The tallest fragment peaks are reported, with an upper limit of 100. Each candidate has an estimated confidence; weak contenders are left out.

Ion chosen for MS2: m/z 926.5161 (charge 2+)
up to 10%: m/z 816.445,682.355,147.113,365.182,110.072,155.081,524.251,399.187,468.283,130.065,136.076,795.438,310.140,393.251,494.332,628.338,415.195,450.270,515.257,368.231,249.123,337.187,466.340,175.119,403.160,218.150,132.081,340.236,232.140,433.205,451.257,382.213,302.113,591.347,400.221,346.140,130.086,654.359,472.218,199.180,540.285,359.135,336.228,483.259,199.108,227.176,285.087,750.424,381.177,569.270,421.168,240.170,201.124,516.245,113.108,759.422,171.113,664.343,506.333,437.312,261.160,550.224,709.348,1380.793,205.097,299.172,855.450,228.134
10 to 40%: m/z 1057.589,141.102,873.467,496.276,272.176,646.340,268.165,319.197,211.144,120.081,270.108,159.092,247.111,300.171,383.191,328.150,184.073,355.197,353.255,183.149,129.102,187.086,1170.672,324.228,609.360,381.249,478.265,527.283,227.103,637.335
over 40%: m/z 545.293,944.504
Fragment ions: {"129.102": "y1-H2O", "130.086": "y1-NH3", "147.113": "y1", "155.081": "int. GP", "159.092": "immonium W", "171.113": "int. GL", "183.149": "int. PL-CO", "199.108": "int. TP", "199.180": "int. LL-CO", "201.124": "y2-NH3", "211.144": "int. PL", "218.150": "y2", "227.103": "int. PE", "227.176": "int. LL", "228.134": "int. GGL", "268.165": "int. GPL", "270.108": "int. DGP", "272.176": "a2", "299.172": "int. IAGG", "300.171": "b2", "302.113": "int. WD", "310.140": "int. TPE-H2O", "319.197": "y3", "324.228": "int. PLL", "328.150": "int. TPE", "359.135": "int. WDG", "381.249": "int. GPLL", "383.191": "int. DGPL", "399.187": "int. PETA", "415.195": "b3", "437.312": "int. PLLI", "472.218": "b4", "527.283": "y5-H2O", "545.293": "y5", "569.270": "b5", "646.340": "y6", "654.359": "a6", "664.343": "b6-H2O", "682.355": "b6", "759.422": "y7", "795.438": "b7", "816.445": "y8", "855.450": "y9-H2O", "873.467": "y9", "944.504": "y10", "1057.589": "y11", "1170.672": "y12"}
Best match: LWDGPLLIAGGLTPETAK
ID confidence: confident
Modifications: none; Chemical formula: C86H138N20O25; Calculated monoisotopic mass: 1851.0142 Da; Intensity explained: 60%; Cleavages seen: 15 of 17; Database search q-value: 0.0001; Source protein: 12-oxophytodienoate reductase 1 (mig-3, Q7RWB4); Taxon: Neurospora crassa; Precursor neutral mass: 1851.018 Da; Order taken from the database: L1-W2, P14-E15

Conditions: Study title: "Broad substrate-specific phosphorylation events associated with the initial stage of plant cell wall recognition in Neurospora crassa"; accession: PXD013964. Sample species: Neurospora crassa. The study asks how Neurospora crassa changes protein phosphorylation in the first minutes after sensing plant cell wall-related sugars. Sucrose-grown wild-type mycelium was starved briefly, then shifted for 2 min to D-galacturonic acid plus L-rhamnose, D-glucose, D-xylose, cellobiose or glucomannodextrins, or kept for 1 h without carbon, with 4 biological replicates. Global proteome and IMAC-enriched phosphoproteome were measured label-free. Conditions of this sample: strain: FGSC 2489; genotype: wild type; medium: Vogel's salts, pre-grown on 2% sucrose; treatment: glucomannodextrins; dose: 2 mM; time: 2 minute. The protein sample was treated with trypsin for digestion. The mass spectrometer was Q Exactive.